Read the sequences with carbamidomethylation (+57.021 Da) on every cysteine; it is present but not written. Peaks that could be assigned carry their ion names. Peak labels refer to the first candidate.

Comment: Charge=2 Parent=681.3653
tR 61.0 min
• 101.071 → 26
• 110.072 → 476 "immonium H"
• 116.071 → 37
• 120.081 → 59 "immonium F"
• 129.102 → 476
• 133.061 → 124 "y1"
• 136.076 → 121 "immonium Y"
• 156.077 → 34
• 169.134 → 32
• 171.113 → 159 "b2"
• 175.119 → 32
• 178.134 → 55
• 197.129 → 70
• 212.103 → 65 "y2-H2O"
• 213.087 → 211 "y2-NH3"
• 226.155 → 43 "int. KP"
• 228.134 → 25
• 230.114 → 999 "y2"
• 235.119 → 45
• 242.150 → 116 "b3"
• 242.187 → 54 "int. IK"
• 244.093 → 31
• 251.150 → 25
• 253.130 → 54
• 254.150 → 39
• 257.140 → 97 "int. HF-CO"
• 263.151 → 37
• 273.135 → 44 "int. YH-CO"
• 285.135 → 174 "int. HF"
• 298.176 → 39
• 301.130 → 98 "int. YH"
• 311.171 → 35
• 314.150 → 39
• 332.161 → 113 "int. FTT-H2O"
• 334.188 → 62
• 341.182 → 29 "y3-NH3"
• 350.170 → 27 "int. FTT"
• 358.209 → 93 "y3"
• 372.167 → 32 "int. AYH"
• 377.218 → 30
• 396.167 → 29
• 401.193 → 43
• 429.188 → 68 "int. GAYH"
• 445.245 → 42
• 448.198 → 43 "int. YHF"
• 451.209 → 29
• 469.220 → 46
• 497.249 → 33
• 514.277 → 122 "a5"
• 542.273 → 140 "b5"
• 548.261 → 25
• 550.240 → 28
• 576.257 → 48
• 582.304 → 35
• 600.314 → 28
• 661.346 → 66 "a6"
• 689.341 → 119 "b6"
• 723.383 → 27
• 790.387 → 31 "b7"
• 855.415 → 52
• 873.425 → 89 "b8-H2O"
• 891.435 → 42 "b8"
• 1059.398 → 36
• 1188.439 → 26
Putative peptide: IGAYHFTTIKPN
Certainty: almost certain
Mods: none
Calculated mass: 1360.7139 Da
Backbone bonds with an ion: 9 of 11
From protein: GTPase Obg (obg, Q99TK9)
Position in protein: 185-196
Cleavage: one end was not made by the enzyme
Residues the ladder does not order: I1-G2, Y4-H5

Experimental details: The sample under study is from Staphylococcus aureus. Sample details: strain: SA191REV (sequence type 239); material: cells; medium: LB. Digestion: trypsin. The peptides were measured on Q Exactive HF.